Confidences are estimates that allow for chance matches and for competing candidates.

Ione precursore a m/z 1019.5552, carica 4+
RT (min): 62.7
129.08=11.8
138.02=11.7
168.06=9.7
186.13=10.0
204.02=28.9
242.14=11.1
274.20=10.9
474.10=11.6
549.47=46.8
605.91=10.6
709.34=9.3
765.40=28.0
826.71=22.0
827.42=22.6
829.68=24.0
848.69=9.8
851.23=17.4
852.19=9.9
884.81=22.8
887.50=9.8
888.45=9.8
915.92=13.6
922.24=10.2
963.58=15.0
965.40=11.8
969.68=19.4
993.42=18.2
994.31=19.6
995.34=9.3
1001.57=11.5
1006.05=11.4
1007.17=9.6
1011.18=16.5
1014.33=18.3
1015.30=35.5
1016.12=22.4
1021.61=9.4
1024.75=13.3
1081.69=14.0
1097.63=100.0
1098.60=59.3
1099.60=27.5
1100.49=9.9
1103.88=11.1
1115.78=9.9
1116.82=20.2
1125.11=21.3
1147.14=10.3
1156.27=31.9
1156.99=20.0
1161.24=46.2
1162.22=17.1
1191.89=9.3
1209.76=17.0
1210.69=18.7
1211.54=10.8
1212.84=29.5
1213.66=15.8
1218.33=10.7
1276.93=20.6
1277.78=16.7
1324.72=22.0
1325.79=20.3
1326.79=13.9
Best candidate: VTGWGNLKETWTANVGKGQPSVLQ[Deamidated]VVNLPIVERPVC[Carbamidomethyl]K 35% or VTGWGNLKETWTANVGKGQPSVLQVVN[Deamidated]LPIVERPVC[Carbamidomethyl]K 30% or VTGWGNLKETWTANVGKGQPSVLQVVNLPIVERPVC[Carbamidomethyl]K via the M+1 peak 15%
Measured neutral mass: 4074.192 Da
Annotation for the leading candidate:
* 129.08 = y1-H2O
* 549.47 = y9^2+
* 605.91 = y10^2+
* 709.34 = b20^3+
* 826.71 = y14^2+
* 829.68 = b15^2+
* 887.50 = y7
* 922.24 = b17^2+
* 1015.30 = precursor-H2O^4+
* 1024.75 = y18^2+
* 1097.63 = y9
* 1098.60 = y9 M+1
* 1116.82 = y30^3+ or y20^2+
* 1147.14 = b22-H2O^2+
* 1156.27 = b22^2+
* 1191.89 = b33^3+
* 1209.76 = y22^2+
* 1210.69 = y10
* 1211.54 = y10 M+1
* 1212.84 = b23^2+
* 1324.72 = y11
* 1325.79 = y11 M+1

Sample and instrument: Sample species: Homo sapiens. Conditions of this sample: material: cerebrospinal fluid; clinical group: non-pregnant. Proteins were cut into peptides with trypsin. Acquisition details: instrument Orbitrap Fusion Lumos, fragmentation HCD. Low-resolution MS/MS; allow 0.5 m/z on fragment masses.